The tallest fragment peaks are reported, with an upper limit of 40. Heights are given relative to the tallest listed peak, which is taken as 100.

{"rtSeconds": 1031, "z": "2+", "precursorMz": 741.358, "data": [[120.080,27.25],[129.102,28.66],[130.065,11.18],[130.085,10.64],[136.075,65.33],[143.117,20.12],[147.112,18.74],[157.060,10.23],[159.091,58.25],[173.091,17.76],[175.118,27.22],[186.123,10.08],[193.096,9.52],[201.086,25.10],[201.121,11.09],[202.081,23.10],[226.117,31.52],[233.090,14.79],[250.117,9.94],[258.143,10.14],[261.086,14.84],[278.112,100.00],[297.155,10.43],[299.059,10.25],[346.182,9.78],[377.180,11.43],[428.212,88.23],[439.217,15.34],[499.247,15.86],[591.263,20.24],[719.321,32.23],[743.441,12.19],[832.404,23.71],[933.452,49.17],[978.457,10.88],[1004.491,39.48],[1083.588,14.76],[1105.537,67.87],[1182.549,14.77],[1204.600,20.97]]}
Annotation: imm. Y 136.075 | TA internal 173.091 | y1 175.118 | VT internal 201.121 | a2 250.117 | b2-NH3 261.086 | b2 278.112 | y3 346.182 | b3 377.180 | y5 591.263 | y6 719.321 | y7 832.404 | y8 933.452 | y9 1004.491 | y10 1105.537 | y11 1204.600
Proposed peptide: YNVTATLQC[+71.0371]AGNR
Estimated probability: 75%
Other candidates: another sequence or form, 25%

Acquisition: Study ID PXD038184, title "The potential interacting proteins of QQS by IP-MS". Source species: Arabidopsis thaliana. The study looks for proteins that interact with QQS during Arabidopsis pollen development. Anther proteins from wild type and from plants overexpressing tagged QQS (35S:QQS-Flag or 35S:QQS-GFP) at flower stages 12-15 were immunoprecipitated with anti-Flag or GFP-Trap beads and analysed by mass spectrometry. Conditions of this sample: material: anthers; time: flower stage 12-15; extract: immunoprecipitate. The sample was digested using trypsin. Data were collected with HCD fragmentation on LTQ.